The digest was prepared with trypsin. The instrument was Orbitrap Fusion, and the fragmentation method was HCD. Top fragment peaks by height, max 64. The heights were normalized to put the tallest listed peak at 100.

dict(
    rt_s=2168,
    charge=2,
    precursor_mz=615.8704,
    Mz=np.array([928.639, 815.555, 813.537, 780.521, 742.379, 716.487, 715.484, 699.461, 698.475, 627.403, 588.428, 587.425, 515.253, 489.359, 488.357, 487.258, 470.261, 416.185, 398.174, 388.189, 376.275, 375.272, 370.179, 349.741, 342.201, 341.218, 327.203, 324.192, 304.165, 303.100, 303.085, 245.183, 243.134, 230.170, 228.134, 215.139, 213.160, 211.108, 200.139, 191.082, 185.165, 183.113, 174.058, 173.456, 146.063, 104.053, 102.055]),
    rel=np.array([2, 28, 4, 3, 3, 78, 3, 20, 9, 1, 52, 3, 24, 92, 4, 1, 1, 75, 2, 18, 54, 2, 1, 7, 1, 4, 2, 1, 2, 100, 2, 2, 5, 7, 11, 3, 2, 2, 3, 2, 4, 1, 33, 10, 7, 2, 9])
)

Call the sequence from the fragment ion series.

Precursor: m/z 615.8704; charge: 2+; neutral mass: 1229.726 Da.

y ions, from the C-terminus, starting at water plus a proton (19.018):
y1 376.275: +357.257 = K(+229.16)
y2 489.359: +113.084 = L/I
y3 588.428: +99.069 = V
y4 716.487: +128.059 = Q
y5 815.555: +99.068 = V
y6 928.639: +113.084 = L/I
From: last y ion; to: whole peptide (MH+); difference: 302.09 = residues left unassigned

Series: b; read from: N-terminus; start: a proton (1.007):
b1 174.058: +173.051 = M with the terminal +42.01
b2 303.100: +129.042 = E
b3 416.185: +113.085 = L/I
b4 515.253: +99.068 = V
b6 742.379: +227.126 = maybe A + R, or L/I + N, or Q + V; order not shown
Between the last b ion and the whole peptide (MH+ - H2O): 470.34 = maybe K(+229.16) + L/I; order not shown

The matched peptide reads [Acetyl]-MELVQVLK[TMT6plex] and has a calculated mass of 1229.726 Da. The steps do not tell L from I, so the letters chosen there are not shown by the ladders.

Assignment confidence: firm
Peak identities: immonium E 102.055, immonium M 104.053, a1 146.063, b1 174.058, LV-CO internal 185.165, VQ-CO internal 200.139, LV internal 213.160, EL-CO internal 215.139, VQ internal 228.134, whole tag 230.170, EL internal 243.134, b2 303.100, ELV-H2O internal 324.192, VQV internal 327.203, LVQ internal 341.218, ELV internal 342.201, y1 376.275, a3 388.189, b3-H2O 398.174, b3 416.185, ELVQ internal 470.261, a4 487.258, y2 489.359, b4 515.253, y3 588.428, y4-H2O 698.475, y4-NH3 699.461, y4 716.487, b6 742.379, y5 815.555, y6 928.639